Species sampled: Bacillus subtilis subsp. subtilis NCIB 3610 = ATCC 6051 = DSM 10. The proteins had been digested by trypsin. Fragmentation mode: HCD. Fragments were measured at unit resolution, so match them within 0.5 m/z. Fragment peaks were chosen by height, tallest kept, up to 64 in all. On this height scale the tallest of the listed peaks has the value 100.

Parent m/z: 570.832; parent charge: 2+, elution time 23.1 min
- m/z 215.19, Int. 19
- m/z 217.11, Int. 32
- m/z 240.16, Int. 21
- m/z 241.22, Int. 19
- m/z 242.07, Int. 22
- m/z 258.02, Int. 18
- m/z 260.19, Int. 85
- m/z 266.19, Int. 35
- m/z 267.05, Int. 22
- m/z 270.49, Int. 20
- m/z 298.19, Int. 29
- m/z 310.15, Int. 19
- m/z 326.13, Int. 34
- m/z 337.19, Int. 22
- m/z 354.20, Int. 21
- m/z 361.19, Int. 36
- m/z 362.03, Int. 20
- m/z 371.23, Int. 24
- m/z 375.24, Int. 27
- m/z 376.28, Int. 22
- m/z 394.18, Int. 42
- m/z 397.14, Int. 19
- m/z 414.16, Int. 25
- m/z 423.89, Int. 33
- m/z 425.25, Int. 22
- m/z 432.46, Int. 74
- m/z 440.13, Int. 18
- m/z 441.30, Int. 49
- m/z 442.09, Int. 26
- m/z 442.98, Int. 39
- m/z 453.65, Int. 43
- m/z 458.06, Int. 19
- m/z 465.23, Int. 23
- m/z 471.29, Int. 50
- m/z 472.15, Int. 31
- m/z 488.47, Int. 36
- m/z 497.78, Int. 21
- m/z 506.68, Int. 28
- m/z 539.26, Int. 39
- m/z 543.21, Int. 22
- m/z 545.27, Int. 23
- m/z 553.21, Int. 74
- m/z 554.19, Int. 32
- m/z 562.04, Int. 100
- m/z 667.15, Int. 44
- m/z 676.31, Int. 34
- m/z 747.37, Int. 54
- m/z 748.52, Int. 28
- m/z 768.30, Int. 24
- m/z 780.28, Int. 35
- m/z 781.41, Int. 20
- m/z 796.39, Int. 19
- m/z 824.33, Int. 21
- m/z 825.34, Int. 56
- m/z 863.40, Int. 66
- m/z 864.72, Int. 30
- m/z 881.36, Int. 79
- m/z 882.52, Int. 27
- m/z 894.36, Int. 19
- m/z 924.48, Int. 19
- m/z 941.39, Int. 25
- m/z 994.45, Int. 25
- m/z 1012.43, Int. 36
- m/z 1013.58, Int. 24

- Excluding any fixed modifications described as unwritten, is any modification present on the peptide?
  Nope.

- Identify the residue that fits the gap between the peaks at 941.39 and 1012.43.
  They sit 71.04 apart, and that matches alanine (A) (residue mass 71.04).

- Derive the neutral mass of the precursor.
  Neutral mass = 2 × (m/z − 1.00728) = 1139.649 Da.

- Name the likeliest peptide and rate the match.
  KAGHAMALTIK
Assignment confidence: 0.99
Other candidates: -

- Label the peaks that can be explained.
  y2-H2O+	242.07
y2+	260.19
y3+	361.19
b4+	394.18
b9++	441.30
b5+	465.23
y9++	471.29
b10++ or y10-H2O++	497.78
y10++	506.68
y5+	545.27
precursor-H2O++	562.04
b7+	667.15
y6+	676.31
y7+	747.37
y7+ M+1	748.52
b8+	780.28
b8+ M+1	781.41
b9-H2O+	863.40
b9+	881.36
b9+ M+1	882.52
y9+	941.39
b10+	994.45
y10+	1012.43
y10+ M+1	1013.58

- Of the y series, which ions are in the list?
  y2, y3, y5, y6, y7, y9 and y10.

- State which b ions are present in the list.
  b4, b5, b7, b8, b9 and b10.

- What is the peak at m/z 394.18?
  m/z 394.18 corresponds to b4+, i.e. the first 4 residues (KAGH), charge 1+.